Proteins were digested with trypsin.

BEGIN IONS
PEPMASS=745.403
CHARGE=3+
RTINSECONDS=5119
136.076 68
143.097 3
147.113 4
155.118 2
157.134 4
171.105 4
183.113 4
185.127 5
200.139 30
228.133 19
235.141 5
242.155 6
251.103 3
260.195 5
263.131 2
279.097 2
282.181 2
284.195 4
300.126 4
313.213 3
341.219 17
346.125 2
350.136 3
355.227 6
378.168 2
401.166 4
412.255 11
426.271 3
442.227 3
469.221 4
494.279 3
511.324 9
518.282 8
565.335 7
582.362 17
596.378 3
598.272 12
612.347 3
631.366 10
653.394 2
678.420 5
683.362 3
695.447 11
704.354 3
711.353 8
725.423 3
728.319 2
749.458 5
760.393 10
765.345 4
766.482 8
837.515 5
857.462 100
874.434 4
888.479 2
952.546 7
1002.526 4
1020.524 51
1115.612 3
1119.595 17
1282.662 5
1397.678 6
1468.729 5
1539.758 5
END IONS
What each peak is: 857.462 (y7) | 136.076 (immonium Y) | 1020.524 (y8) | 200.139 (a2) | 228.133 (b2) | 1119.595 (y9) | 341.219 (b3) | 582.362 (b6) | 598.272 (int(PEIEE)) | 412.255 (b4) | 695.447 (b7) | 631.366 (y5) | 511.324 (b5) | 766.482 (b8) | 518.282 (y4) | 711.353 (int(PEIEEL)) | 952.546 (b10) | 565.335 (b6-NH3) | 1397.678 (y11) | 1282.662 (y10) | 185.127 (int(LA)) | 1468.729 (y12) | 837.515 (b9) | 260.195 (y2) | 1539.758 (y13) | 678.420 (b7-NH3) | 749.458 (b8-NH3) | 147.113 (y1) | 157.134 (int(LA-CO)) | 284.195 (int(LAV)) | 1115.612 (b11) | 251.103 (int(DY-CO)) | 350.136 (int(ADY)) | 279.097 (int(DY)) | 378.168 (int(DYV))
Call: NLLAVAIAADYVYPEIEELK
Confidence: 99%
PTMs: none | Elemental formula: C104H164N22O32 | Calculated monoisotopic mass: 2233.1882 Da | Intensity explained: 82% | Cleavages seen: 16 of 19 | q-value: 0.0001 | Residues the ladder does not order: N1-L2, P14-E15